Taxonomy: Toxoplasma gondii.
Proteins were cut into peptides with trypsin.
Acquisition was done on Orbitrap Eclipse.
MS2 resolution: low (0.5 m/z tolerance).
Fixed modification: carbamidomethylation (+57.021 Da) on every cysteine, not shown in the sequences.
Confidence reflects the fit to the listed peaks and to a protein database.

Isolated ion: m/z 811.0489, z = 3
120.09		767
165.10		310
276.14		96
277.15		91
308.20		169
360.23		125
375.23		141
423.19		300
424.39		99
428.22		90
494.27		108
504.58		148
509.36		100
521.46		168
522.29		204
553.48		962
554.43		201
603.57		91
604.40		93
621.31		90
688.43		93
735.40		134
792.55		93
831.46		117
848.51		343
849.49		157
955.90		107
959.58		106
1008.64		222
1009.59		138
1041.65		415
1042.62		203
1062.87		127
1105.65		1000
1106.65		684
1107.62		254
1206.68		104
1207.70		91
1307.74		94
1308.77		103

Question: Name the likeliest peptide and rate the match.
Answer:
1. FCDVVNIFETTPPTWDSM(ox)KK, 0.99

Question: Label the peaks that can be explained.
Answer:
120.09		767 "F immonium"
165.10		310 "unknown"
276.14		96 "unknown"
277.15		91 "unknown"
308.20		169 "b2"
360.23		125 "unknown"
375.23		141 "unknown"
423.19		300 "b3"
424.39		99 "b3 13C"
428.22		90 "unknown"
494.27		108 "a4"
504.58		148 "unknown"
509.36		100 "y4"
521.46		168 "unknown"
522.29		204 "b4"
553.48		962 "y9++"
554.43		201 "unknown"
603.57		91 "unknown"
604.40		93 "unknown"
621.31		90 "b5"
688.43		93 "unknown"
735.40		134 "b6"
792.55		93 "y13++ or y6-H2O"
831.46		117 "b7-NH3"
848.51		343 "b7"
849.49		157 "b7 13C"
955.90		107 "y16++"
959.58		106 "unknown"
1008.64		222 "y8"
1009.59		138 "y8 13C"
1041.65		415 "unknown"
1042.62		203 "unknown"
1062.87		127 "y18++"
1105.65		1000 "y9"
1106.65		684 "y9 13C"
1107.62		254 "unknown"
1206.68		104 "y10"
1207.70		91 "y10 13C"
1307.74		94 "y11"
1308.77		103 "b11-H2O"

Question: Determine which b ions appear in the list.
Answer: b2, b3, b4, b5, b6 and b7.

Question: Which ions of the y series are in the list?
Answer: y4, y8, y9, y10, y11, y16 and y18.